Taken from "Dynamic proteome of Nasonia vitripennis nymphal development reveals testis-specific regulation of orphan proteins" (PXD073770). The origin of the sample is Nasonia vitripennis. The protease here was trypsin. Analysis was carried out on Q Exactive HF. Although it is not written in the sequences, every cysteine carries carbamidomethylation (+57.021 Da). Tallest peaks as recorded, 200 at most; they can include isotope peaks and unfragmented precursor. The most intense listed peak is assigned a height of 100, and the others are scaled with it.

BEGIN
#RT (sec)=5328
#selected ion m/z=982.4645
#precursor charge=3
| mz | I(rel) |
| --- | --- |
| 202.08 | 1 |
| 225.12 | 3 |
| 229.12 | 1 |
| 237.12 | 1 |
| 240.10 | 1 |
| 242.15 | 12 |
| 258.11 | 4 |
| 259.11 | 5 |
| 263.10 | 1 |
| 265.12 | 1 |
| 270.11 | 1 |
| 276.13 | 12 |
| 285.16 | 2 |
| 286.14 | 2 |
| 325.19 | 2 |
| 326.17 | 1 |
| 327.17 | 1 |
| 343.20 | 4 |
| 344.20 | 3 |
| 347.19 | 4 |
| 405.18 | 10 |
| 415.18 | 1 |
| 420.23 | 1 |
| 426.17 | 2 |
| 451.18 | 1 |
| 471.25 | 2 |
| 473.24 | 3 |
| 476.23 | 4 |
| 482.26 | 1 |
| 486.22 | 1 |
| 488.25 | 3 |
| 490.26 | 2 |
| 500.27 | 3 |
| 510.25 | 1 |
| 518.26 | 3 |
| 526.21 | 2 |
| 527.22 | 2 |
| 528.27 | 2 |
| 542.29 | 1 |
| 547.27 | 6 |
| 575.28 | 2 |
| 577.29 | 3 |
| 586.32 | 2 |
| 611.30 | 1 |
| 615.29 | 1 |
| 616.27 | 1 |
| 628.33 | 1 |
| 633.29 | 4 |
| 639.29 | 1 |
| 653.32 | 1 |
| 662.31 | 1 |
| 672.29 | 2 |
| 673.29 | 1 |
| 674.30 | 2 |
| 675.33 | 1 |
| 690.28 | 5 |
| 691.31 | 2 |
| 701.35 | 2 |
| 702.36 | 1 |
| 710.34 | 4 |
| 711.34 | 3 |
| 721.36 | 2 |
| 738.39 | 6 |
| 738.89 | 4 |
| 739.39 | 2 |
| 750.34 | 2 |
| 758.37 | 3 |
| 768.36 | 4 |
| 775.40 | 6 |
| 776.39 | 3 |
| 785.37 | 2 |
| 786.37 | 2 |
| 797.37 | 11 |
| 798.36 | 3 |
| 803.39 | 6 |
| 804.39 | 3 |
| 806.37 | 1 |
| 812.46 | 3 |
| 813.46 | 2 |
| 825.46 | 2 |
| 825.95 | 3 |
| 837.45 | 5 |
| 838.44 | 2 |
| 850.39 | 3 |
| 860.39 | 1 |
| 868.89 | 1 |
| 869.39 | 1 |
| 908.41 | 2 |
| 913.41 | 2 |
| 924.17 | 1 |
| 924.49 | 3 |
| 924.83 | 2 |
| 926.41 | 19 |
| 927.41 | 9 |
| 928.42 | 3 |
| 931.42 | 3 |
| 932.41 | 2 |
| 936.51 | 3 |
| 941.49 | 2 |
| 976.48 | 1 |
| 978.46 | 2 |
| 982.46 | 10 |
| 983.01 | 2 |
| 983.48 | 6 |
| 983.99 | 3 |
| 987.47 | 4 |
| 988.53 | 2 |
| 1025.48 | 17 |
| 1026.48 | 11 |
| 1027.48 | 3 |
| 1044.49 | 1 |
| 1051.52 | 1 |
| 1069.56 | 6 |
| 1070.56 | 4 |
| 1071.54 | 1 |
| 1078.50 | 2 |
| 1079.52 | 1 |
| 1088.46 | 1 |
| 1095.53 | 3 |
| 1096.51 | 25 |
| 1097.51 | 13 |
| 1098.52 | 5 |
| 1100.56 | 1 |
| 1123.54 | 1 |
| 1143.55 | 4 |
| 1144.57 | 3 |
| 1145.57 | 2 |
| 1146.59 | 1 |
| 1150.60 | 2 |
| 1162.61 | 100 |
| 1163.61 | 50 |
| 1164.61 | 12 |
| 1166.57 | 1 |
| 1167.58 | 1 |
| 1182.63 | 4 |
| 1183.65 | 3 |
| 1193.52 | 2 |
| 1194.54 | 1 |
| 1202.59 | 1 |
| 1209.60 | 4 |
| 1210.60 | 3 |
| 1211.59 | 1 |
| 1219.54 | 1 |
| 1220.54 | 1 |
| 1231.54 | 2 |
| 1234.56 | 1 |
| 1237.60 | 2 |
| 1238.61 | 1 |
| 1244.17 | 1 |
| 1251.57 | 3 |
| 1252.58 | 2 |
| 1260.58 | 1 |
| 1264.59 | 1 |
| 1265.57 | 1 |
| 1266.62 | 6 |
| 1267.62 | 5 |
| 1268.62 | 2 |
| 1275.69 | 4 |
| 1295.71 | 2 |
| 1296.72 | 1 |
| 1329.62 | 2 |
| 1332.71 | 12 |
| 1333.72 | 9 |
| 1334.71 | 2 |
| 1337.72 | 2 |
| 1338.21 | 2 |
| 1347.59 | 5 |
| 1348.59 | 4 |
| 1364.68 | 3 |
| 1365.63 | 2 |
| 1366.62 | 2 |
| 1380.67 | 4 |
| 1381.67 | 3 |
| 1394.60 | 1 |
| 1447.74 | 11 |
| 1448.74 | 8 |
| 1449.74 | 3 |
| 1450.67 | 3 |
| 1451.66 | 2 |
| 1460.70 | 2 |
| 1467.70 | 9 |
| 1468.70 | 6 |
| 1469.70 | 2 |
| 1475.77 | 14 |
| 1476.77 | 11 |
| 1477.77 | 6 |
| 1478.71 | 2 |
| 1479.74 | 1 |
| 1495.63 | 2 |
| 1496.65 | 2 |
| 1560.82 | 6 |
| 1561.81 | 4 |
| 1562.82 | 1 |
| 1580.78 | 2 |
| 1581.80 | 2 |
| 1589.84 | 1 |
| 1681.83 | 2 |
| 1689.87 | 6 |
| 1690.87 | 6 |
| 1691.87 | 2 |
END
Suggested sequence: LQTYFDYFDATISNGLAVESYAEAEK
Confidence in the match: almost certain, 99%
Other contenders: none
Modifications: none
Calculated monoisotopic mass: 2944.3654 Da
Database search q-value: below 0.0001
Protein match: Uncharacterized protein (100118565, A0A7M6UW47)
Protein's organism: Nasonia vitripennis
Order not fixed by the main ion series: L1-Q2, Y4-D6, F8-D9, A24-K26
Annotated peaks:
347.19: y3 +AEK
476.23: y4 +E
547.27: y5 +A
710.34: y6 +Y
797.37: y7 +S
926.41: y8 +E
1025.48: y9 +V
1096.51: y10 +A
1209.60: y11 +L
1266.62: y12 +G
1380.67: y13 +N
1467.70: y14 +S
1580.78: y15 +I
1681.83: y16 +T
242.15: b2 +LQ
343.20: b3 +T
768.36: b6 +YFD
931.42: b7 +Y
1193.52: b9 +FD
908.41: y8-H2O
1450.67: y14-NH3
225.12: b2-NH3
325.19: b3-H2O
326.17: b3-NH3
488.25: b4-H2O
750.34: b6-H2O
913.41: b7-H2O
1347.59: b11-H2O
982.46: parent+++
285.16: NGL internal
426.17: YFD internal
451.18: ESYA internal
711.34: y6 isotope
927.41: y8 isotope
932.41: b7 isotope
1026.48: y9 isotope
1027.48: y9 2nd isotope
1097.51: y10 isotope
1098.52: y10 2nd isotope
1210.60: y11 isotope
1267.62: y12 isotope
1268.62: y12 2nd isotope
1348.59: b11-H2O isotope
1381.67: y13 isotope
1468.70: y14 isotope
1469.70: y14 2nd isotope